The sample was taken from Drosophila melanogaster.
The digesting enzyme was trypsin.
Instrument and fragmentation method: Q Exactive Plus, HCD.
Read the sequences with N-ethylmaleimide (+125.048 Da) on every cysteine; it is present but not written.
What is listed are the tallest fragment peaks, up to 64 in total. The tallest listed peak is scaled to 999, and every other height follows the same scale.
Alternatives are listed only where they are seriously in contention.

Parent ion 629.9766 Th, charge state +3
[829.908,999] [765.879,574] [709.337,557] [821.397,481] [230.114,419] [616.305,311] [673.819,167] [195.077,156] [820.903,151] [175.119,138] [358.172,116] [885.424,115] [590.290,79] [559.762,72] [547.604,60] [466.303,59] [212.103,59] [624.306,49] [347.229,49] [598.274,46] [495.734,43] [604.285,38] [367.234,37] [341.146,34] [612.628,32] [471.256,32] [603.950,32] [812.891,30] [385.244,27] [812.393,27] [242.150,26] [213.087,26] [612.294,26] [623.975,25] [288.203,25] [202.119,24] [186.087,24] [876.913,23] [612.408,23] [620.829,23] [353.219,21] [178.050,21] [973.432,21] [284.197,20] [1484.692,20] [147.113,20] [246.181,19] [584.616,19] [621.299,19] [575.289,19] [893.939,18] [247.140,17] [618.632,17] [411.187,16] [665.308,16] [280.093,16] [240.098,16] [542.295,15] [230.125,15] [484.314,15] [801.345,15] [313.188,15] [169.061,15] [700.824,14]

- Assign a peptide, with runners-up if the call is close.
  TQQLADIQTANEERDR (high)

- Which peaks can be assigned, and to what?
  175.119 → y1
186.087 → internal AN
202.119 → a2
212.103 → b2-H2O
213.087 → b2-NH3
230.114 → b2
242.150 → internal QL
313.188 → internal QLA
341.146 → b3-NH3
358.172 → b3
471.256 → b4
495.734 → y8²⁺
542.295 → b5
559.762 → y9²⁺
575.289 → y4
616.305 → y10²⁺
623.975 → p-H2O³⁺
624.306 → p-NH3³⁺
665.308 → y11-NH3²⁺
673.819 → y11²⁺
700.824 → y12-NH3²⁺
709.337 → y12²⁺
765.879 → y13²⁺
801.345 → y6-NH3
820.903 → y14-H2O²⁺
821.397 → y14-NH3²⁺
829.908 → y14²⁺
885.424 → y15-NH3²⁺
893.939 → y15²⁺
973.432 → y8-NH3

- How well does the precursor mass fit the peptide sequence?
  Theory gives m/z 629.9767; the error is then -0.1 ppm.